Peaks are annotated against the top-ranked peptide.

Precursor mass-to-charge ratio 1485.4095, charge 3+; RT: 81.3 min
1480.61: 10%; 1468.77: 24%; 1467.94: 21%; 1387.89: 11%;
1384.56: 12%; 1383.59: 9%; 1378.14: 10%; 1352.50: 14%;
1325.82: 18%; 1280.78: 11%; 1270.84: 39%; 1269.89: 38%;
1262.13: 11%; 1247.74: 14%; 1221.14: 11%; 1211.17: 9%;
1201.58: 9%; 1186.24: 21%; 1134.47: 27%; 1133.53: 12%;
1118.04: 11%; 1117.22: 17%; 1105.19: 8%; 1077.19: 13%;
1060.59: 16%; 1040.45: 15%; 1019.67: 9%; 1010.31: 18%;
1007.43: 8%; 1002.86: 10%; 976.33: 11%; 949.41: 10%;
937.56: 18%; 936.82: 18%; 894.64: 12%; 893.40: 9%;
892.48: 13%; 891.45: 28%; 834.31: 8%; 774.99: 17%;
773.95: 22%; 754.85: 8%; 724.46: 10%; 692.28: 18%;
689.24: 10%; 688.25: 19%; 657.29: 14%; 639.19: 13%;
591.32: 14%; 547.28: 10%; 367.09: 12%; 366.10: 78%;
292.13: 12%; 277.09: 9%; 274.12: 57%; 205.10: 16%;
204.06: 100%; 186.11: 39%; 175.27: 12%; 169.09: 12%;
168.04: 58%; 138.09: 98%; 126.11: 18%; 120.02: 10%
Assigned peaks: 175.27 -> y1 +R, 891.45 -> y7, 1019.67 -> y8 +Q, 1133.53 -> y9 +N, 773.95 -> y12^2+ +YHL, 1010.31 -> y16^2+, 1221.14 -> y20^2+, 1269.89 -> y21^2+ +P, 591.32 -> b5, 834.31 -> b7 +NE, 949.41 -> b8 +D, 1134.47 -> b11 +GAG, 688.25 -> b6-NH3, 1060.59 -> y17^2+ or b10-NH3, 120.02 -> Imm-F, 689.24 -> b6-NH3 M+1, 892.48 -> y7 M+1
Ranking:
#1 AGFEWNEDGAGTTPSPGLQPAHLTFPLDYHLNQPFIFVLR picked at isotope +1	0.75
#2 AGFEWNEDGAGTTPSPGLQ[Deamidated]PAHLTFPLDYHLNQPFIFVLR	0.10
Source protein: Pigment epithelium-derived factor (SERPINF1, P36955); Organism: Homo sapiens; Precursor neutral mass: 4453.207 Da (M+1 peak)

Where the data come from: The specimen is from Homo sapiens. Recorded for this sample: material: cerebrospinal fluid. Proteins were digested with trypsin. Instrument: Orbitrap Fusion Lumos; fragmentation: HCD. The fragment scans are low resolution (about ±0.5 m/z).